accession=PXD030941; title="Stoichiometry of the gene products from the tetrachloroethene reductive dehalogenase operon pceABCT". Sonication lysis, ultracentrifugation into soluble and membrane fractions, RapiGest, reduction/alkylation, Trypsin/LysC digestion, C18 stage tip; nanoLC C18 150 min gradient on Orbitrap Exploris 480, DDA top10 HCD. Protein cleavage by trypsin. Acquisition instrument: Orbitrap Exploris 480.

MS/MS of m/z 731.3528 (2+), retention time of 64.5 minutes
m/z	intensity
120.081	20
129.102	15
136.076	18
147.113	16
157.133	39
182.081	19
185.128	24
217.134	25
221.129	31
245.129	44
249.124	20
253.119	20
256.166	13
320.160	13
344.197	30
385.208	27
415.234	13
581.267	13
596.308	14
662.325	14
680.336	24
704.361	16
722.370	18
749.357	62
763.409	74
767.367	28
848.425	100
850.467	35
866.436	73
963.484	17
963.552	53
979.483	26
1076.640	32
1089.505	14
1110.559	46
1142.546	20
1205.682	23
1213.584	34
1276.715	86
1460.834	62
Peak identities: immonium F = 120.081, immonium Y = 136.076, a(2)+ = 221.129, b(2)+ = 249.124, b(3)+ = 320.160, y(7)+ = 763.409, y(9)+ = 979.483, y(10)+ = 1142.546, y(11)+ = 1213.584
Putative IDs:
1. TFAYTDPLSFSGR, probability 0.90
Formula: C67H96N16O21 | Bond coverage: 4 of 12 | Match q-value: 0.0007 | Neutral mass: 1460.691 Da | Order taken from the database: T1-F2, T5-D6, P7-R13
Further peaks fit a co-eluting peptide: AIAEILKEEGFIK (2+, m/z 730.92): y(1)+ = 147.113, b(2)+ = 185.128, b(3)+ = 256.166, b(4)+ = 385.208, y(6)+ = 722.370, y(7)+ = 850.467, y(8)+ = 963.552, y(9)+ = 1076.640, y(10)+ = 1205.682, y(11)+ = 1276.715